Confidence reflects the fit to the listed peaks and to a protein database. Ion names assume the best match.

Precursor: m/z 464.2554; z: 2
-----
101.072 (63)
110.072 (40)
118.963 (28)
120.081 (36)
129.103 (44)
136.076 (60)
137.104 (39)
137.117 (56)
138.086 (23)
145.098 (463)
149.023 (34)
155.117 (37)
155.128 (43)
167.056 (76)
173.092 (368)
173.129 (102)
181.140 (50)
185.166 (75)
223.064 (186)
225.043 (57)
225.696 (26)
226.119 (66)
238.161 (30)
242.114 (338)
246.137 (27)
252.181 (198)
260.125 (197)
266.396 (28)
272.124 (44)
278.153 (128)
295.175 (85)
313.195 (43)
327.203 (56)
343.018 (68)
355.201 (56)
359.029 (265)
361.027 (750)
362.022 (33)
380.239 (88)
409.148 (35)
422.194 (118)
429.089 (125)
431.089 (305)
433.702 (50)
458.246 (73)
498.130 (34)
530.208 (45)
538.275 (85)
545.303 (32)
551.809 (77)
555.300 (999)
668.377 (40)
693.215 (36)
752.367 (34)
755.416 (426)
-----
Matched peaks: [(181.14, "y1"), (238.16, "y2"), (458.25, "y4"), (555.30, "y5"), (278.15, "y5(2+)"), (668.38, "y6"), (755.42, "y7"), (173.09, "b2"), (260.13, "b3"), (538.28, "y5-17"), (242.11, "b3-18"), (355.20, "b4-18"), (145.10, "a2"), (136.08, "Imm-Y")]
First choice: TASLPGYGR[Label:13C(6)], near certain
Formula: C34[13C]6H64N12O13
Mass error: +4.9 ppm
Bonds covered: 6 of 8
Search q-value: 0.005
Protein: Actin-binding LIM protein 1 (ABLIM1, O14639)

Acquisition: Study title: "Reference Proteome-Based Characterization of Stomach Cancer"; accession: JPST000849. Sampled organism(s): Homo sapiens. Quantitative proteomic characterization of stomach (gastric) cancer cell lines using a SILAC-labelled reference proteome as an internal standard. Several gastric cancer cell lines (SNU-1, SNU-5, SNU-16, MKN-45, MKN-74) were analysed with replicates and peptide fractionation. Experimental condition: strain: MKN-74; material: cells; health: stomach cancer; fraction: fraction 7. Cleaved with trypsin. Fragment spectra were generated by HCD and measured on Q Exactive.